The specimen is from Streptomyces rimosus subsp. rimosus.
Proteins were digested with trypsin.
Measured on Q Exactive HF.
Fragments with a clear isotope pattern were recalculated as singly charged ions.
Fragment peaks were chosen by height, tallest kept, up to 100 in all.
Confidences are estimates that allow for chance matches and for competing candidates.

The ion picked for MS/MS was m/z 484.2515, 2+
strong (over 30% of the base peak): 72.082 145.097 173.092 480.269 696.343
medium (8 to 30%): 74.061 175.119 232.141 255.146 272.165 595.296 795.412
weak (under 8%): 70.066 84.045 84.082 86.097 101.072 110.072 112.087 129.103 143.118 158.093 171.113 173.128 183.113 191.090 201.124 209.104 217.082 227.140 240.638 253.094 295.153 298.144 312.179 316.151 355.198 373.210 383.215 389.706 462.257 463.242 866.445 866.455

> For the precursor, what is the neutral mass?
Take the m/z, subtract 1.00728, multiply what remains by 2, and you get 966.488 Da.

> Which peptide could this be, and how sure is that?
TAVTDPAHR (0.99)

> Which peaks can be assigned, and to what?
imm P = 70.066, imm V = 72.082, a1 = 74.061, imm H = 110.072, imm R-NH3 = 112.087, internal-AV-CO = 143.118, a2 = 145.097, y1-NH3 = 158.093, internal-AV = 171.113, b2 = 173.092, internal-VT-CO = 173.128, y1 = 175.119, internal-VT-H2O = 183.113, internal-VT = 201.124, internal-AH = 209.104, internal-TD = 217.082, y4(2+) = 240.638, y2-NH3 = 295.153, y2 = 312.179, internal-VTD = 316.151, b4-H2O = 355.198, b4 = 373.210, y3 = 383.215, y4-H2O = 462.257, y4-NH3 = 463.242, y4 = 480.269, y5 = 595.296, y6 = 696.343, y7 = 795.412, y8 = 866.445

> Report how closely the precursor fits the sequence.
m/z (calc) = 484.2514; error = +0.2 ppm.

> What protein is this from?
fumarylacetoacetase (SRIMR7_22005, A0ABY3Z4S6), residues 87 to 95.